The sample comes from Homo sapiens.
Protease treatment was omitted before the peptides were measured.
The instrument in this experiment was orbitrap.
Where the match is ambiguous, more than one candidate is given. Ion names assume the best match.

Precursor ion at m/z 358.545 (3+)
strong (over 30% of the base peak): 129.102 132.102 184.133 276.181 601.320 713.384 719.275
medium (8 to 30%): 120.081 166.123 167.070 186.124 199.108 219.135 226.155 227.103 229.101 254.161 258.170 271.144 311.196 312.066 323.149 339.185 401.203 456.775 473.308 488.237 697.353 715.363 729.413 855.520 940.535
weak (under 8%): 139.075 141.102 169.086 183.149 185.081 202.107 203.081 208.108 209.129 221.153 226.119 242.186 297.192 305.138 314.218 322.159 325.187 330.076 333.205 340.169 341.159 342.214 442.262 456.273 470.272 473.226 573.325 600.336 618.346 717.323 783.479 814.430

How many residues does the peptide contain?
9 residues in total.

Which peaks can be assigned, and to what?
132.102 [y1+] | 473.308 [y4+] | 226.155 [b2+] | 488.237 [b4+] | 601.320 [b5+] | 729.413 [b6+] | 209.129 [b2-NH3+] | 339.185 [b3-H2O+] | 340.169 [b3-NH3+] | 573.325 [a5+] | 342.214 [int KNV] | 473.226 [int PMMI] | 715.363 [int PMMIKN]

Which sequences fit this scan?
KPMMIKNVL, probability 99%

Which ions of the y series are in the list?
y1 and y4.

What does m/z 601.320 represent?
Ion b5+ is the peak at m/z 601.320: the first 5 residues (KPMMI), charge 1+.

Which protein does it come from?
Fumarate hydratase, mitochondrial (FH, P07954), residues 409 to 417.